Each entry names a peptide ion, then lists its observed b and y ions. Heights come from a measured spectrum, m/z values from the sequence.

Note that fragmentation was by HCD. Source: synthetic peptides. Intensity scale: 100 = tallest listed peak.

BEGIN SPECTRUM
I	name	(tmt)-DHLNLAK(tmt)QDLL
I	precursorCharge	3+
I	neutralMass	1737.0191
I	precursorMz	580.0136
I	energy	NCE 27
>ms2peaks
245.186;6.7 y2 / 298.174;10.0 b3(2+) / 355.195;100.0 b4(2+) / 411.737;63.3 b5(2+) / 447.256;30.0 b6(2+)
482.256;26.7 b2 / 488.271;6.7 y4 / 515.329;3.3 y7(2+) / 572.350;3.3 y8(2+) / 595.340;10.0 b3
625.885;46.7 b7(2+) / 689.914;6.7 b8(2+) / 709.383;6.7 b4 / 747.427;13.3 b9(2+) / 845.529;16.7 y5
916.567;13.3 y6 / 1029.651;6.7 y7
END SPECTRUM

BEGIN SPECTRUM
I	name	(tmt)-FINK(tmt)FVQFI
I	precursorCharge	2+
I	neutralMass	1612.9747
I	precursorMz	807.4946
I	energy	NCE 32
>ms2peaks
132.102;2.0 y1 / 279.170;4.0 y2 / 377.239;14.0 b1 / 407.229;1.0 y3 / 481.315;12.0 b4(2+)
490.323;10.0 b2 / 554.850;29.0 b5(2+) / 604.384;51.0 b6(2+) / 668.413;100.0 b7(2+) / 741.947;50.0 b8(2+)
961.624;3.0 b4 / 1010.624;3.0 y6 / 1108.692;5.0 b5 / 1124.667;8.0 y7 / 1207.760;7.0 b6
1237.751;7.0 y8 / 1335.819;2.0 b7
END SPECTRUM

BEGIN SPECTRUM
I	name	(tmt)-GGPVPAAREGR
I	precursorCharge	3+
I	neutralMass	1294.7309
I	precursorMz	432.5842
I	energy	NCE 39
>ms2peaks
175.119;29.0 y1 / 232.140;26.0 y2 / 287.192;3.0 b1 / 294.664;2.0 y5(2+) / 344.213;100.0 b2
361.183;11.0 y3 / 378.709;25.0 y7(2+) / 428.243;2.0 y8(2+) / 441.266;7.0 b3 / 468.285;7.0 b8(2+)
476.770;4.0 y9(2+) / 505.281;7.0 y10(2+) / 532.806;8.0 b9(2+) / 540.334;45.0 b4 / 561.317;8.0 b10(2+)
588.321;2.0 y5 / 659.358;4.0 y6 / 756.411;15.0 y7
END SPECTRUM

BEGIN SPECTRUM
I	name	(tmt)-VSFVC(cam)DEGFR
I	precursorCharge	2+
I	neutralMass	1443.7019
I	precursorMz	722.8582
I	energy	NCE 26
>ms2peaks
175.119;17.0 y1 / 329.239;34.0 b1 / 379.209;34.0 y3 / 416.271;13.0 b2 / 508.251;100.0 y4
563.339;11.0 b3 / 623.278;3.0 y5 / 662.407;18.0 b4 / 783.309;7.0 y6 / 822.438;8.0 b5
882.377;7.0 y7 / 937.465;87.0 b6 / 1029.446;10.0 y8 / 1066.508;28.0 b7 / 1116.478;48.0 y9
1123.529;14.0 b8 / 1270.598;10.0 b9
END SPECTRUM

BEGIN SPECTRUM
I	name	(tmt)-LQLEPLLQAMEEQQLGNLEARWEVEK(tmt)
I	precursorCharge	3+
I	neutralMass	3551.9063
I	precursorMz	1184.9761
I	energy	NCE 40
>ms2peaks
343.254;65.0 b1 / 376.276;32.0 y1 / 471.313;100.0 b2 / 505.318;14.0 y2 / 573.827;8.0 y7(2+)
584.397;42.0 b3 / 604.387;15.0 y3 / 638.348;3.0 y8(2+) / 694.890;2.0 y9(2+) / 713.440;94.0 b4
733.429;6.0 y4 / 780.423;3.0 y11(2+) / 810.492;11.0 b5 / 919.509;12.0 y5 / 923.576;29.0 b6
965.023;3.0 y14(2+) / 1029.545;2.0 y15(2+) / 1036.660;15.0 b7 / 1075.610;2.0 y6 / 1146.647;11.0 y7
1159.586;2.0 y17(2+) / 1164.719;9.0 b8 / 1195.105;2.0 y18(2+) / 1235.756;5.0 b9 / 1275.689;3.0 y8
1366.797;3.0 b10 / 1559.838;5.0 y11 / 1672.922;2.0 y12
END SPECTRUM

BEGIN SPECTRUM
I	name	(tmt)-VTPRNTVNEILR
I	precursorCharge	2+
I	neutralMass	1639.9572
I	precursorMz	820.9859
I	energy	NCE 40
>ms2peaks
175.119;100.0 y1 / 288.203;11.0 y2 / 329.239;46.0 b1 / 401.287;27.0 y3 / 430.286;35.0 b2
449.769;1.0 b6(2+) / 499.303;2.0 b7(2+) / 530.330;4.0 y4 / 556.325;11.0 b8(2+) / 606.346;9.0 y10(2+)
620.846;46.0 b9(2+) / 644.373;6.0 y5 / 656.870;2.0 y11(2+) / 677.388;13.0 b10(2+) / 683.440;4.0 b4
733.930;7.0 b11(2+) / 743.441;11.0 y6 / 797.483;3.0 b5 / 844.489;8.0 y7 / 958.532;12.0 y8
997.599;3.0 b7 / 1111.642;7.0 b8 / 1211.686;2.0 y10 / 1240.685;23.0 b9 / 1312.733;2.0 y11
1353.769;4.0 b10 / 1466.853;16.0 b11
END SPECTRUM

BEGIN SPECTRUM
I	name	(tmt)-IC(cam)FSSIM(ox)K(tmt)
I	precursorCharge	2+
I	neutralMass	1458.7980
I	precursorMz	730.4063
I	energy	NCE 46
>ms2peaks
343.254;100.0 b1 / 376.276;49.0 y1 / 503.285;100.0 b2 / 650.353;38.0 b3 / 737.385;56.0 b4
824.417;51.0 b5 / 937.501;6.0 b6
END SPECTRUM

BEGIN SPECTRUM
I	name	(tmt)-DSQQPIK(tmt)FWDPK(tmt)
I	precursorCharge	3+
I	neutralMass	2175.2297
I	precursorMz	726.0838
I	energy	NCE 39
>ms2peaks
345.197;12.0 b1 / 376.276;8.0 y1 / 432.229;5.0 b2 / 473.328;100.0 y2 / 560.288;11.0 b3
588.355;3.0 y3 / 628.374;12.0 b7(2+) / 639.884;1.0 y6(2+) / 688.346;18.0 b4 / 701.908;4.0 b8(2+)
744.953;4.0 y8(2+) / 774.435;2.0 y4 / 785.399;2.0 b5 / 794.948;2.0 b9(2+) / 852.461;19.0 b10(2+)
898.483;4.0 b6 / 916.527;1.0 y11(2+) / 921.503;2.0 y5
END SPECTRUM

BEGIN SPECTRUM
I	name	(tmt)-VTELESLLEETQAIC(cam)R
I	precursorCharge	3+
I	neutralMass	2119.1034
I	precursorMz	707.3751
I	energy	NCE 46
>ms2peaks
175.119;37.0 y1 / 329.239;25.0 b1 / 335.150;25.0 y2 / 430.286;21.0 b2 / 448.234;13.0 y3
519.271;28.0 y4 / 559.329;100.0 b3 / 647.329;12.0 y5 / 672.413;62.0 b4 / 748.377;25.0 y6
801.456;62.0 b5 / 877.420;19.0 y7 / 888.488;61.0 b6 / 1001.572;9.0 b7 / 1006.462;22.0 y8
1119.546;7.0 y9
END SPECTRUM

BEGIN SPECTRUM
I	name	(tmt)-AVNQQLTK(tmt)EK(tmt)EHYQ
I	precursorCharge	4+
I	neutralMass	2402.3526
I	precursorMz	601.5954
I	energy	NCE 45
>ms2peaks
147.076;31.0 y1 / 301.207;100.0 b1 / 310.140;16.0 y2 / 400.276;75.0 b2 / 447.199;5.0 y3
514.319;47.0 b3 / 610.047;3.0 b10(3+) / 642.377;17.0 b4 / 653.061;3.0 b11(3+) / 671.416;1.0 b8(2+)
710.403;2.0 y7(2+) / 735.938;2.0 b9(2+) / 760.927;3.0 y8(2+) / 770.436;7.0 b5 / 817.469;2.0 y9(2+)
883.520;2.0 b6 / 933.499;1.0 y5 / 984.568;1.0 b7 / 1062.542;1.0 y6
END SPECTRUM

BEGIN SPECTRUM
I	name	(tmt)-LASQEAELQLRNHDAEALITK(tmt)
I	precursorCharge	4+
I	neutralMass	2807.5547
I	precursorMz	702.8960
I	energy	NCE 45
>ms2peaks
343.254;22.0 b1 / 376.276;41.0 y1 / 414.291;29.0 b2 / 477.323;100.0 y2 / 501.323;26.0 b3
573.983;1.0 b13(3+) / 590.407;43.0 y3 / 612.325;17.0 b14(3+) / 629.382;39.0 b4 / 636.004;3.0 b15(3+)
679.018;2.0 b16(3+) / 703.492;11.0 y4 / 734.920;9.0 b11(2+) / 758.425;41.0 b5 / 774.529;6.0 y5
791.941;18.0 b12(2+) / 829.462;23.0 b6 / 860.471;6.0 b13(2+) / 869.494;2.0 y13(2+) / 903.571;2.0 y6
917.984;14.0 b14(2+) / 953.503;3.0 b15(2+) / 958.504;32.0 b7 / 974.608;2.0 y7 / 1018.024;6.0 b16(2+)
1053.542;2.0 b17(2+) / 1071.588;6.0 b8 / 1199.647;3.0 b9 / 1233.661;1.0 y20(2+) / 1312.731;1.0 b10
END SPECTRUM

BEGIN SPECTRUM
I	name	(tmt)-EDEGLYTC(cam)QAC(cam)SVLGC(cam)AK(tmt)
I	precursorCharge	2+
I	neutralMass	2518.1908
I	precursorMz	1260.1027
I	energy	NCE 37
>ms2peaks
359.213;29.0 b1 / 376.276;61.0 y1 / 447.313;41.0 y2 / 474.240;90.0 b2 / 603.282;45.0 b3
607.344;30.0 y3 / 660.304;65.0 b4 / 664.365;100.0 y4 / 773.388;84.0 b5 / 777.449;75.0 y5
876.517;15.0 y6 / 936.451;54.0 b6 / 963.549;24.0 y7 / 1037.499;20.0 b7 / 1123.580;20.0 y8
1194.617;24.0 y9 / 1197.530;9.0 b8 / 1322.676;5.0 y10 / 1325.588;12.0 b9 / 1396.625;12.0 b10
1482.706;6.0 y11 / 1583.754;6.0 y12
END SPECTRUM

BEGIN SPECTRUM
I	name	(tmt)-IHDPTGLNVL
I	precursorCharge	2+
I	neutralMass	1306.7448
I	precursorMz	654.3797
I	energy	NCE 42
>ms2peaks
132.102;2.0 y1 / 231.170;5.0 y2 / 343.254;24.0 b1 / 397.224;20.0 b5(2+) / 425.735;66.0 b6(2+)
480.313;23.0 b2 / 482.277;6.0 b7(2+) / 483.256;5.0 y9(2+) / 539.298;5.0 b8(2+) / 595.340;100.0 b3
692.393;2.0 b4 / 793.441;3.0 b5 / 850.462;12.0 b6 / 963.546;3.0 b7 / 1077.589;2.0 b8
END SPECTRUM

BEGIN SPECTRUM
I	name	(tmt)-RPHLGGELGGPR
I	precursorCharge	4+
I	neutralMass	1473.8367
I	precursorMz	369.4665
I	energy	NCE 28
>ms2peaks
136.589;5.0 y2(2+) / 165.100;2.0 y3(2+) / 175.119;5.0 y1 / 193.611;2.0 y4(2+) / 264.168;1.0 b5(3+)
272.172;9.0 y2 / 283.175;2.0 b6(3+) / 310.695;5.0 b3(2+) / 326.189;4.0 b7(3+) / 329.193;10.0 y3
367.237;2.0 b4(2+) / 386.215;64.0 y4 / 395.748;5.0 b5(2+) / 424.259;29.0 b6(2+) / 488.780;100.0 b7(2+)
499.299;5.0 y5 / 545.322;3.0 b8(2+)
END SPECTRUM